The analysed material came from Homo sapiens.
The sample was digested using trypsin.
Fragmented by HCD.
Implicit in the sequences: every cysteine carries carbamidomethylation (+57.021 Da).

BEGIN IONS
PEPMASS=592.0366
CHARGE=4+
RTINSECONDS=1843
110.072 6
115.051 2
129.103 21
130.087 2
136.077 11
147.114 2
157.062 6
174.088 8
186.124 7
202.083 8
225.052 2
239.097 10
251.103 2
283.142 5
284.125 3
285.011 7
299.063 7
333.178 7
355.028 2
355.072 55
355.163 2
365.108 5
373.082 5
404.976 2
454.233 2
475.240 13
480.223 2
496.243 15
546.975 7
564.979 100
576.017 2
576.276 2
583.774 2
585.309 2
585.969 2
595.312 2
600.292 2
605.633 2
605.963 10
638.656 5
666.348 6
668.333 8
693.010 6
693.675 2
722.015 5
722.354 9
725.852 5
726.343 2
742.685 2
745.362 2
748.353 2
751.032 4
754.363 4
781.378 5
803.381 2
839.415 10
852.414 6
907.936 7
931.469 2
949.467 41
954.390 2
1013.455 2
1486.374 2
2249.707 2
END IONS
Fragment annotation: y1 +K at 147.114; y3 +GQ[Deamidated] at 333.178; y4 +Y at 496.243; y5 +V at 595.312; y6 +A at 666.348; y7 +D at 781.378; y8 +A at 852.414; y9 +P at 949.467; y9(2+) at 475.240; y13(2+) at 668.333; y14(2+) +D at 725.852; y17(2+) +GGL at 839.415; y18(2+) +H at 907.936; y18(3+) at 605.633; y19(3+) +V at 638.656; y20(3+) +Y at 693.010; y21(3+) +S at 722.015; y22(3+) +S at 751.032; b2 +NS at 202.083; y1-H2O at 129.103; y1-NH3 at 130.087; y9-H2O at 931.469; b15-H2O(2+) at 748.353; a2 at 174.088; int(PAD) at 284.125; int(PADA) at 355.163; int(PADAV) at 454.233; Imm-H at 110.072; Imm-Y at 136.077; y21(3+) isotope at 722.354
Interpretation: NSSYVHGGLDSNGKPADAVYGQ[Deamidated]K (99%)
Elemental formula: C101H153N29O37
Precursor error: +8.1 ppm
Intensity explained: 45%
Cleavages seen: 16 of 22
Source protein: Ras GTPase-activating protein-binding protein 1 (G3BP1, Q13283)
Protein positions: 37-59
Protein's organism: Homo sapiens